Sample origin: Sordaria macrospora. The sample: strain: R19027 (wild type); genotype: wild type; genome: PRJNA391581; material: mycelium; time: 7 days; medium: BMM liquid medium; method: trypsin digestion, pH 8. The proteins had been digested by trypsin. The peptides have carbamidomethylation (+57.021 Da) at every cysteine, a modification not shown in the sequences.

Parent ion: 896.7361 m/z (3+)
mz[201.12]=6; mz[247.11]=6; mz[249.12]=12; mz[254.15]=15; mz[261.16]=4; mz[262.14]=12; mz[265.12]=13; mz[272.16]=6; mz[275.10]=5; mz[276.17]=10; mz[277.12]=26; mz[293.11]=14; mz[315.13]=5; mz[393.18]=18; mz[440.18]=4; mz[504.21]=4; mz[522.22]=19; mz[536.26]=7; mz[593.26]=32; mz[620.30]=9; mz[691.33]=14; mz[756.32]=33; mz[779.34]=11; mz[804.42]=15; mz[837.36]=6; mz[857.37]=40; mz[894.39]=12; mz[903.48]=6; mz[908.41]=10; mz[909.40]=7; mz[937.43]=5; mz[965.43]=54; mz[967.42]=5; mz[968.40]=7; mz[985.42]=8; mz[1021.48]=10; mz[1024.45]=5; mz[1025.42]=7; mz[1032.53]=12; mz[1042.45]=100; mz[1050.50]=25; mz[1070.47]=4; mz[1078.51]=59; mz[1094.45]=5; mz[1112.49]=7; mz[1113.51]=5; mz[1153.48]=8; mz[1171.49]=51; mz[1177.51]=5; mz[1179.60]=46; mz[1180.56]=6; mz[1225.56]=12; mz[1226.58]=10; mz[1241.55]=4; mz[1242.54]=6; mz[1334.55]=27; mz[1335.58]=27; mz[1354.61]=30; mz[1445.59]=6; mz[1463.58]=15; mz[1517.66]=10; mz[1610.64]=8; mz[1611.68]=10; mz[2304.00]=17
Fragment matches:
- 1042.45: y9
- 1078.51: b10
- 965.43: b9
- 1171.49: y10
- 857.37: y7
- 756.32: y6
- 593.26: y5
- 1354.61: b12
- 1334.55: y11
- 277.12: internal FE
- 522.22: y4
- 393.18: y3
- 1463.58: y12
- 293.11: internal EY
- 265.12: internal TY
- 894.39: b8
- 249.12: internal FE-CO
- 262.14: y2
- 1517.66: b13
- 1153.48: y10-H2O
- 1610.64: y13
- 985.42: y8
- 968.40: y8-NH3
- 536.26: b5
- 1025.42: y9-NH3
- 1445.59: y12-H2O
- 247.11: internal TY-H2O
- 1024.45: y9-H2O
- 967.42: y8-H2O
- 937.43: a9
- 315.13: internal EGQ
- 275.10: internal EY-H2O
- 261.16: internal IF
- 440.18: internal FEY
- 504.21: y4-H2O
Sequence: GPPHFGWDAIFEYEGQTYAEMDK
How sure: very likely, 90%
Mods: none
Chemical formula: C124H166N28O38S
Mass error: +8.4 ppm
Backbone bonds with an ion: 15 of 22
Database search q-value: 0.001
Source protein: Inosine triphosphate pyrophosphatase (SMACR_04510, A0A8S8ZZI9)
Position in protein: 144-166
Residues the ladder does not order: G1-F5, G6-D8, D22-K23